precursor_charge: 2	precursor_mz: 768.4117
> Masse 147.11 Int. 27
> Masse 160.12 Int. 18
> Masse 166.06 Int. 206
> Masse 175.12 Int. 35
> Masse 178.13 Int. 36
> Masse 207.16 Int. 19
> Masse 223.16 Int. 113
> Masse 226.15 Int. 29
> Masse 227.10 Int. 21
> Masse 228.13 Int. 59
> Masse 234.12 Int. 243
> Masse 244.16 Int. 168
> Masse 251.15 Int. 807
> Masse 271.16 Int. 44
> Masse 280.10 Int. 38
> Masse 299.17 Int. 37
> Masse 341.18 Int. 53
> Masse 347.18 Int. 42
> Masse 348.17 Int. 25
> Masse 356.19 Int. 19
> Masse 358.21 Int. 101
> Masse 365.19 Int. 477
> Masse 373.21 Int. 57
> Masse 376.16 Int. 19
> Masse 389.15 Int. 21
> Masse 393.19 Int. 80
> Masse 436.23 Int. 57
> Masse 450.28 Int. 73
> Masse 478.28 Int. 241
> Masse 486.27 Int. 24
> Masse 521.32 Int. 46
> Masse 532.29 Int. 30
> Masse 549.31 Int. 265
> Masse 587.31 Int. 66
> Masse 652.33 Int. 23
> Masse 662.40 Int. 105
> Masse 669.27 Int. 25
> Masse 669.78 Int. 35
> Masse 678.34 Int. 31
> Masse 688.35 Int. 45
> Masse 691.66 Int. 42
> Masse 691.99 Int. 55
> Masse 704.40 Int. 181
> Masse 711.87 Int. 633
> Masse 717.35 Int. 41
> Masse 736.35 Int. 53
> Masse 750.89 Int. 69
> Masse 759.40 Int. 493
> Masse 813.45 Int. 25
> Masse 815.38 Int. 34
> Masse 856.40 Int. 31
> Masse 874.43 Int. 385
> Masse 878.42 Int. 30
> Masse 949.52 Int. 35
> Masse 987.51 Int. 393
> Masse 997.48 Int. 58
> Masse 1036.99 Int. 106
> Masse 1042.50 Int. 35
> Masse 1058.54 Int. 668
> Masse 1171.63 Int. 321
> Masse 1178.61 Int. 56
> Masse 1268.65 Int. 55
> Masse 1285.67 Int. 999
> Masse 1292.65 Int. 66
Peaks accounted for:
* 147.11 = y1 +K
* 244.16 = y2 +P
* 358.21 = y3 +N
* 486.27 = y4 +Q
* 587.31 = y5 +T
* 688.35 = y6 +T
* 759.40 = y7 +A
* 874.43 = y8 +D
* 987.51 = y9 +I
* 1058.54 = y10 +A
* 1171.63 = y11 +L
* 1285.67 = y12 +N
* 711.87 = y13^2+ +H
* 251.15 = b2 +IH
* 365.19 = b3 +N
* 478.28 = b4 +L
* 549.31 = b5 +A
* 662.40 = b6 +I
* 949.52 = b9 +DAT
* 1178.61 = b11 +TQ
* 1292.65 = b12 +N
* 226.15 = y2-H2O
* 341.18 = y3-NH3
* 1268.65 = y12-NH3
* 347.18 = b3-H2O
* 348.17 = b3-NH3
* 532.29 = b5-NH3
* 223.16 = a2
* 450.28 = a4
* 521.32 = a5
* 228.13 = int NL
* 299.17 = int NLA
* 436.23 = int HNLA
Match: IHNLAIDATTQNPK
ID confidence: 0.99
Chemical formula: C66H110N20O22
Precursor mass error: -1.0 ppm
From protein: Putative ribosomal large subunit pseudouridine synthase SVR1, chloroplastic (SVR1, Q8L960)
Termini: one end was not made by the enzyme
Order not shown by the fragments: none

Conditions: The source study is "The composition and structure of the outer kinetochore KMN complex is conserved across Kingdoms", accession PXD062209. The sample was prepared from Arabidopsis thaliana. The sample: material: cell suspension culture; extract: GSrhino affinity purification, on-bead digest. Enzyme: trypsin. Spectra from Q Exactive.